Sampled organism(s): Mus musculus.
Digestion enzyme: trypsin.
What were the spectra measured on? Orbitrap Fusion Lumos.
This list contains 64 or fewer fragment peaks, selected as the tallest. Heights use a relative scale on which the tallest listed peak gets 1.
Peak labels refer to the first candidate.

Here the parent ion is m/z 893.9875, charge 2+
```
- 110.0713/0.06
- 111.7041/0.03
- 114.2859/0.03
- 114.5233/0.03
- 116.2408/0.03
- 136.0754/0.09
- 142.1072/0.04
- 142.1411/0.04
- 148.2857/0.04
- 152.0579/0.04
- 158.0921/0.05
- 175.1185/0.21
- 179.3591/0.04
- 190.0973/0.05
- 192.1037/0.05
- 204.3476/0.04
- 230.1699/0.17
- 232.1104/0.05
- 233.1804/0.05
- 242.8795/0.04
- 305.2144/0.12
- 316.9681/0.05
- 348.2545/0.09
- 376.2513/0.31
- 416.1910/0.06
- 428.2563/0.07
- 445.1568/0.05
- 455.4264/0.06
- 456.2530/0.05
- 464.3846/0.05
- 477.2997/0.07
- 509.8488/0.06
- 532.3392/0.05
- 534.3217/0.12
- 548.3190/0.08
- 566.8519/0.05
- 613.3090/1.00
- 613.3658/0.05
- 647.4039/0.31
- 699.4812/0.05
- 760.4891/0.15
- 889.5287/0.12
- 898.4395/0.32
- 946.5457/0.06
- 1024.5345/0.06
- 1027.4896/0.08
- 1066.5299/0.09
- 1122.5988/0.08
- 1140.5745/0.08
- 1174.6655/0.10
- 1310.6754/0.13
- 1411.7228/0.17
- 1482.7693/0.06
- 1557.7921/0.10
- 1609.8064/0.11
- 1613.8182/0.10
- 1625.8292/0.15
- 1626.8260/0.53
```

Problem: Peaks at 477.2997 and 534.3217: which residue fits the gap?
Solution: Observed 57.0220, residue mass 57.0215, matched to glycine (G).

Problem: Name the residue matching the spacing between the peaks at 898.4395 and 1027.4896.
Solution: The peaks are 129.0501 apart, matching glutamate (E) with residue mass 129.0426.

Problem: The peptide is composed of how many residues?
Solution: 13 residues long.

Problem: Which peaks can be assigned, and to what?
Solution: 136.08 -> Imm-Y | 158.09 -> y1-NH3 | 175.12 -> y1 | 305.21 -> intact tag | 348.25 -> a1 | 376.25 -> b1 | 477.30 -> b2 | 534.32 -> b3 | 613.31 -> y4 | 647.40 -> b4 | 760.49 -> b5 | 889.53 -> b6 | 898.44 -> y7 | 946.55 -> b7 | 1027.49 -> y8 | 1140.57 -> y9 | 1174.67 -> b9 | 1310.68 -> y11 | 1411.72 -> y12

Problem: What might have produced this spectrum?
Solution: [+304.2071]-ATGLIEGLDYQFR
Probability correct: 99%

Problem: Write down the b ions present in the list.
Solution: b1, b2, b3, b4, b5, b6, b7 and b9.

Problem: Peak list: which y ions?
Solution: y1, y4, y7, y8, y9, y11 and y12.